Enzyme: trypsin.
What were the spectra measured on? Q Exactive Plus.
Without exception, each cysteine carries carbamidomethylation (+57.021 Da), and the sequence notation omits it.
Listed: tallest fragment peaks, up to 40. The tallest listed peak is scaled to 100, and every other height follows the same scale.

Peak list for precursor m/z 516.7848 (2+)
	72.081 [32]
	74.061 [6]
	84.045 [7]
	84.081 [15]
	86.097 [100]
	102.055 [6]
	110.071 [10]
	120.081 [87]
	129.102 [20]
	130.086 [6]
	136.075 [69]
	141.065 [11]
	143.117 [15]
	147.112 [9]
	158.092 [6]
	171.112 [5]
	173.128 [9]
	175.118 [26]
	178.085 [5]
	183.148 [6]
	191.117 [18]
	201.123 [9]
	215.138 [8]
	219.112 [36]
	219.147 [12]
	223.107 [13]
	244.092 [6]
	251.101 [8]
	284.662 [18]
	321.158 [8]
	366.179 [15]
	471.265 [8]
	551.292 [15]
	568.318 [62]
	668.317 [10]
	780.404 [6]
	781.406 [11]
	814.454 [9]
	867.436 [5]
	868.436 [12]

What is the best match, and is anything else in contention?
FAFVPPAQR (99%)

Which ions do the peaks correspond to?
immonium F (120.081); y5 (568.318); b2 (219.112); immonium V (72.081); y1 (175.118); y5 2+ (284.662); a2 (191.117); b3 (366.179); y5-NH3 (551.292); y7 (814.454); y4 (471.265); immonium Q-NH3 (84.045); y1-NH3 (158.092)

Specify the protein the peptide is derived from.
Mpv17-like protein 2 (PTTT1_LOCUS23503, A0A8J9X502), residues 146 to 154.